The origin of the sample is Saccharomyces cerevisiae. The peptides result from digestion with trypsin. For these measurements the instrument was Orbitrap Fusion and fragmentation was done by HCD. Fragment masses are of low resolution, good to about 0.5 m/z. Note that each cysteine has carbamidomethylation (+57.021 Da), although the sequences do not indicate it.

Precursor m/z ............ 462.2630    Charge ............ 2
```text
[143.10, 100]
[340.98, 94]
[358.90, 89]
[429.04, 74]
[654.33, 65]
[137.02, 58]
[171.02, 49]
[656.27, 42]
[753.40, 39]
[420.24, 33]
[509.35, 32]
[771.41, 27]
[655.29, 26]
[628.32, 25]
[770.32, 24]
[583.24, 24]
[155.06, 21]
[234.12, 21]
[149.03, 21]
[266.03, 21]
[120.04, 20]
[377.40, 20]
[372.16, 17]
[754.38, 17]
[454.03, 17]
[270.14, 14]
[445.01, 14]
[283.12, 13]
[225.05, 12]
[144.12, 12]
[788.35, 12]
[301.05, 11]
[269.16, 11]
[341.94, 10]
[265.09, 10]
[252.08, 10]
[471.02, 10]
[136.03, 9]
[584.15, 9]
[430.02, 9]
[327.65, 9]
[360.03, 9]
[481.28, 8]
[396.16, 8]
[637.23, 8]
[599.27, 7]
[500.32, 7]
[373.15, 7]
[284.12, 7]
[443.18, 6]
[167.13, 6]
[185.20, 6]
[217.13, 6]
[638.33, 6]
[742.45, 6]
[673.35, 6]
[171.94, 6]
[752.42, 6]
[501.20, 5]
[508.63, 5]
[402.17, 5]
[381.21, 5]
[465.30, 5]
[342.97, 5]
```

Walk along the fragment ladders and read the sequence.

Taking the precursor at m/z 462.2630 with its charge of 2+, we get a neutral mass of 922.511 Da.

y series (read from the C-terminus; start 19.018, water plus a proton):
y? 155.06: +136.04 = residues left unassigned
y? 283.12: +128.06 = K/Q
y? 420.24: +137.12 = H
y? 583.24: +163.00 = Y
y? 654.33: +71.09 = A
y? 753.40: +99.07 = V
End of the y ladder to MH+: 170.12 = a gap that may be A + V, or G + L/I (this step gives no order)

The b-ion series, read from the N-terminus, with a start of 1.007 (one proton):
b2 171.02: +170.01 = a gap that may be A + V, or G + L/I (this step gives no order)
b3 270.14: +99.12 = V

Partial sequence: [170.01]VAYH(K/Q)[136.04].

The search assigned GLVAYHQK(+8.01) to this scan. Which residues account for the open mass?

170.01 Da is GL, whose residues add up to 170.106.
136.04 Da is K(+8.01), whose residues add up to 136.109.
Its calculated mass is 922.512 Da, and the precursor gives 922.511.

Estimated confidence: high, 99%
Fragment matches: 136.03 imm Y, 137.02 y(1)-H2O+, 143.10 a(2)+, 155.06 y(1)+, 171.02 b(2)+, 252.08 b(3)-H2O+, 265.09 y(2)-H2O+, 270.14 b(3)+, 283.12 y(2)+, 327.65 y(5)++, 377.40 y(6)++, 402.17 y(3)-H2O+, 420.24 y(3)+, 583.24 y(4)+, 584.15 y(4)+ isotope, 637.23 y(5)-NH3+, 654.33 y(5)+, 655.29 y(5)+ isotope, 752.42 b(7)-NH3+, 753.40 y(6)+, 754.38 y(6)+ isotope